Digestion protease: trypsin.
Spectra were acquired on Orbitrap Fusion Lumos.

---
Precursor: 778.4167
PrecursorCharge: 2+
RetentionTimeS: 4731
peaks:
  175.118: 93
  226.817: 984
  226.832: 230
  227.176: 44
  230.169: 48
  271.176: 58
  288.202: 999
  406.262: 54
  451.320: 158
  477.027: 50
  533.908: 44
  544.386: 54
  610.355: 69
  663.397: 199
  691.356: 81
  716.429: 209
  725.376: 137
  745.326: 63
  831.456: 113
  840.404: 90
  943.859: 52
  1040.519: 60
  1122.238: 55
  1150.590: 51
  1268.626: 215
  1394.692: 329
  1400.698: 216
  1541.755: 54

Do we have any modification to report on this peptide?
Yes, the following: a TMTpro tag on the N-terminus and deamidation on N4.

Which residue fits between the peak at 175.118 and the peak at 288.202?
The step is 113.084; leucine or isoleucine (L/I) has residue mass 113.084 and matches it.

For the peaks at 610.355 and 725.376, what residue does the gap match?
gap=115.021; residue=asparagine (N) with deamidation; residue mass=115.027

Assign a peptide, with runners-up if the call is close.
(tmtpro)-TGFN(deam)DSLLDIR (secure)

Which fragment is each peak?
175.118	y1
227.176	internal-LL
271.176	y2-17
288.202	y2
406.262	b1
610.355	b3
716.429	y6
725.376	b4
831.456	y7
840.404	b5
1040.519	b7
1268.626	b9

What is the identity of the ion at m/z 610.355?
The peak at m/z 610.355 comes from b3, that is, the first 3 residues (TGF), charge 1+.

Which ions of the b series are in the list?
b1, b3, b4, b5, b7 and b9.

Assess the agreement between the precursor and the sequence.
From the calculated m/z, 778.4180, an error of -1.7 ppm follows.

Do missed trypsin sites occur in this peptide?
Missed cleavages: none.